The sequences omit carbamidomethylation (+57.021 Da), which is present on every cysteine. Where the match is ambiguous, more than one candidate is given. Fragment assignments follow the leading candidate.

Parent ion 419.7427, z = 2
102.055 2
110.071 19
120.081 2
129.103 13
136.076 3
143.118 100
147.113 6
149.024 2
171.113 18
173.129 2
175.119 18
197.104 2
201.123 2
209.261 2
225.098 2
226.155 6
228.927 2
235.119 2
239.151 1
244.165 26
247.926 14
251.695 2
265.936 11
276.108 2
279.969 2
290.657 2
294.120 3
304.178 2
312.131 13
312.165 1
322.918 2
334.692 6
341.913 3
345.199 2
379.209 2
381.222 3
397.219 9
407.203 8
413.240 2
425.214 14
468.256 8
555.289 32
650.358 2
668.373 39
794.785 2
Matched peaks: 147.113: y1 +K | 244.165: y2 +P | 381.222: y3 +H | 468.256: y4 +S | 555.289: y5 +S | 668.373: y6 +L | 334.692: y6^2+ | 171.113: b2 +GI | 129.103: y1-18 | 226.155: y2-18 | 650.358: y6-18 | 143.118: a2 | 173.129: int LS-28 | 197.104: int SH-28 | 201.123: int LS | 225.098: int SH | 235.119: int HP | 294.120: int SSH-18 | 312.131: int SSH | 425.214: int LSSH | 110.071: immonium H
Sequence: GILSSHPK (confidence 99%)
Mods: none
Chemical formula: C37H63N11O11
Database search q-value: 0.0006
Protein's organism: Homo sapiens
Residues whose order the peaks leave open: G1-I2

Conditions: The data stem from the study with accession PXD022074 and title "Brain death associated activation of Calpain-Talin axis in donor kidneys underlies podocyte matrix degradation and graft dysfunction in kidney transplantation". Source species: Homo sapiens. Recorded for this sample: run type: fraction series; material: kidney cortex biopsy, pooled; fraction: gel slice 23. The protease used was trypsin. MS used: Q Exactive HF.